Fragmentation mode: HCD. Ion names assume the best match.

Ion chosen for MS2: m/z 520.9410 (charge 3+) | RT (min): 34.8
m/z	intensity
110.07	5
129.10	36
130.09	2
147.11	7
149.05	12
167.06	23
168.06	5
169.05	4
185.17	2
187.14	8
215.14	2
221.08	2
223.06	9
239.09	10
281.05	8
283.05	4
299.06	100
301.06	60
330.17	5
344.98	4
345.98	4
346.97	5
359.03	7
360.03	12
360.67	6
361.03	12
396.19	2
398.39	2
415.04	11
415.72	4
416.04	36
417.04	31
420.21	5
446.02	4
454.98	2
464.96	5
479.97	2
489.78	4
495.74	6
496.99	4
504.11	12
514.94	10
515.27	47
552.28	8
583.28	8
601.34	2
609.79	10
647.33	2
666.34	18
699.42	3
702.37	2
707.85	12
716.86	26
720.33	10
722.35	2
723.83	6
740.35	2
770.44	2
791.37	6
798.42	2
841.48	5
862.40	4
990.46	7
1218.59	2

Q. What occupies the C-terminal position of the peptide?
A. That is lysine (K).

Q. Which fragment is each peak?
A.
y(1) 147.11
y(4) 420.21
y(5) 583.28
y(6) 720.33
y(6)++ 360.67
y(7) 791.37
y(7)++ 396.19
y(8) 862.40
y(10) 990.46
y(10)++ 495.74
y(11)++ 552.28
y(12) 1218.59
y(12)++ 609.79
y(13)++ 666.34
y(14)++ 716.86
b(8) 770.44
b(9) 841.48
b(10)++ 489.78
b(14)++ 707.85
y(1)-H2O 129.10
y(1)-NH3 130.09
prec-H2O+++ 514.94
prec-NH3+++ 515.27
int. TID 330.17
Imm-H 110.07

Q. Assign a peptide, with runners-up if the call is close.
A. KTIDLGAAAHYTGDK
Confidence: 0.99